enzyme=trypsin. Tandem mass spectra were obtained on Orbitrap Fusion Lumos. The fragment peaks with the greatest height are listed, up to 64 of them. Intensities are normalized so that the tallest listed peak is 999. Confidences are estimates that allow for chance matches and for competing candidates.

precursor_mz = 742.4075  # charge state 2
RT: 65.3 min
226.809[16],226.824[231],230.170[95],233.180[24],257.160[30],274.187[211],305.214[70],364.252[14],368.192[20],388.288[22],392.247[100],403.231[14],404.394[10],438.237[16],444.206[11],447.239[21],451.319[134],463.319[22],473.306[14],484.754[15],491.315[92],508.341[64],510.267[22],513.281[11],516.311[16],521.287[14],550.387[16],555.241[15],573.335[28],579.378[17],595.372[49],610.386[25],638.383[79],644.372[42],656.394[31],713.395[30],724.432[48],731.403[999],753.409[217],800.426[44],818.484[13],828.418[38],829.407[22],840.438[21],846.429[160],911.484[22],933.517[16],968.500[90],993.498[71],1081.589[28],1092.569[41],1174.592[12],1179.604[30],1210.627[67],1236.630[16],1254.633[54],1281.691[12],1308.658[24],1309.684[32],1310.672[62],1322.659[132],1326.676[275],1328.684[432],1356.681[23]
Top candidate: (tmtpro)-SVFN(deam)SAGLEVR [0.99]
Modified residues: a TMTpro tag on the N-terminus and deamidation on N4
Elemental formula: C59[13C]7H107N15[15N]2O21
Calculated monoisotopic mass: 1482.8003 Da
Mass error: +0.1 ppm
Explained intensity: 56%
Bond coverage: 10 of 10
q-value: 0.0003
Ion assignments: 731.40 is y7, 753.41 is b4, 274.19 is y2, 846.43 is y8, 392.25 is b1, 491.32 is b2, 968.50 is b7, 638.38 is b3, 993.50 is y9, 305.21 is whole tag, 1210.63 is b9, 644.37 is y6, 1092.57 is y10, 828.42 is y8-H2O, 1309.68 is b10, 257.16 is y2-NH3, 713.40 is y7-H2O, 1081.59 is b8, 573.34 is y5, 610.39 is a3, 911.48 is b6, 463.32 is a2, 829.41 is y8-NH3, 840.44 is b5, 516.31 is y4, 364.25 is a1, 403.23 is y3, 473.31 is b2-H2O, 1281.69 is a10